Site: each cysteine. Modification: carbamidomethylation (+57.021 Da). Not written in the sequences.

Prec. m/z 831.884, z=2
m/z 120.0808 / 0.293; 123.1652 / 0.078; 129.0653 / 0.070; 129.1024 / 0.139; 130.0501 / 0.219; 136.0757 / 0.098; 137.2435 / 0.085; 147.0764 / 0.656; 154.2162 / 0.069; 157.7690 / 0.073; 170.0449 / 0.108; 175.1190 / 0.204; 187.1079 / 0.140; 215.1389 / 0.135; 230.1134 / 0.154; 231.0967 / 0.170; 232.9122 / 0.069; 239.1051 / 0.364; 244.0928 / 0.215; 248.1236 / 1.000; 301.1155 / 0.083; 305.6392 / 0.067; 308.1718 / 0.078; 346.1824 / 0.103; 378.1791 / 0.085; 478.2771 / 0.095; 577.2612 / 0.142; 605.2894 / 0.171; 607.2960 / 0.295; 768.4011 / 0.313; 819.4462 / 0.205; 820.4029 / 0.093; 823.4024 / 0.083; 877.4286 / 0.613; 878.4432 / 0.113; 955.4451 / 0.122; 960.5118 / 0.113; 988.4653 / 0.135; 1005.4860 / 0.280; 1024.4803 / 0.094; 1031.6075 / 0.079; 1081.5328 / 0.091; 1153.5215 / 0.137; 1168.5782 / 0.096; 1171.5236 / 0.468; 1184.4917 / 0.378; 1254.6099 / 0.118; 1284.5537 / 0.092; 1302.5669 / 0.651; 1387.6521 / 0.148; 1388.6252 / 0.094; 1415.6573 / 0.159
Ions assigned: 147.0764 is y1 +Q, 248.1236 is y2 +T, 308.1718 is b3 +HGI, 478.2771 is b5 +GL, 955.4451 is b10, 1171.5236 is b12 +SE, 1302.5669 is b13 +M, 1415.6573 is b14 +I, 129.0653 is y1-H2O, 130.0501 is y1-NH3, 230.1134 is y2-H2O, 231.0967 is y2-NH3, 1153.5215 is b12-H2O, 577.2612 is b12-H2O 2+, 1284.5537 is b13-H2O, 1387.6521 is a14, 215.1389 is int(IT), 346.1824 is int(MIT)
Peptide matches:
1) HGIGLSTSSDSEMITQ, strong, 90%
Modified residues: none | Calculated monoisotopic mass: 1661.7567 Da | Share of listed intensity explained: 45% | Backbone bonds with an ion: 7 of 15 | Taxon: Homo sapiens | Termini: one end was not made by the enzyme

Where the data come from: The sample was prepared from Homo sapiens. Recorded for this sample: strain: SMS-CTR; material: rhabdomyosarcoma cell line; genotype: HRAS Q61K mutant; extract: multiplexed kinase inhibitor bead enrichment. The digesting enzyme was trypsin. The instrument in this experiment was Q Exactive HF; ions were fragmented by HCD.